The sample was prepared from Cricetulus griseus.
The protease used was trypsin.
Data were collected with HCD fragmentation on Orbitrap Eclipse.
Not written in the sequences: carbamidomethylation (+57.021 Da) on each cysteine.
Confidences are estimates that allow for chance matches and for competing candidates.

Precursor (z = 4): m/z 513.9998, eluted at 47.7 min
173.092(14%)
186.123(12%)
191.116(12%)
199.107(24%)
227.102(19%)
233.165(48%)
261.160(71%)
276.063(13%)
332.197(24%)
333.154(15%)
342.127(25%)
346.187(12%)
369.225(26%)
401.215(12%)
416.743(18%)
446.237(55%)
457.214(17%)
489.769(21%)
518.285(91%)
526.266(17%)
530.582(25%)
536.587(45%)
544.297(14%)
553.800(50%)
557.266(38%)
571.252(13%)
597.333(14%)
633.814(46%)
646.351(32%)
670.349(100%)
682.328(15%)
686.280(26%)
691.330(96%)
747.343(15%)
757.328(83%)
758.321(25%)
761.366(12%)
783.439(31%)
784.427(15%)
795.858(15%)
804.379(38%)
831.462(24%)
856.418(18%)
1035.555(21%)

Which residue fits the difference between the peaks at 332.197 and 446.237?
Subtraction gives 114.040, which matches the residue mass of asparagine (N) (114.043).

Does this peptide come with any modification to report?
Nope.

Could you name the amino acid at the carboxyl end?
K (lysine).

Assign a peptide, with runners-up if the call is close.
1) IFANPEDCAGFGKGENAKK (almost certain, 99%)

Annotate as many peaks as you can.
y6 = 646.351, y8 = 831.462, y9++ = 489.769, y10 = 1035.555, y10++ = 518.285, y11++ = 553.800, y12++ = 633.814, y13++ = 691.330, y15++ = 804.379, y15+++ = 536.587, b2 = 261.160, b3 = 332.197, b4 = 446.237, y13-H2O++ = 682.328, y14-NH3++ = 747.343, y15-NH3++ = 795.858, b5-NH3 = 526.266, a2 = 233.165, internal-GK = 186.123, internal-PE-CO = 199.107, internal-PE = 227.102, internal-DC = 276.063, internal-FAN = 333.154, internal-PED = 342.127

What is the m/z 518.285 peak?
The peak at m/z 518.285 comes from y10++, that is, the last 10 residues (GFGKGENAKK), charge 2+.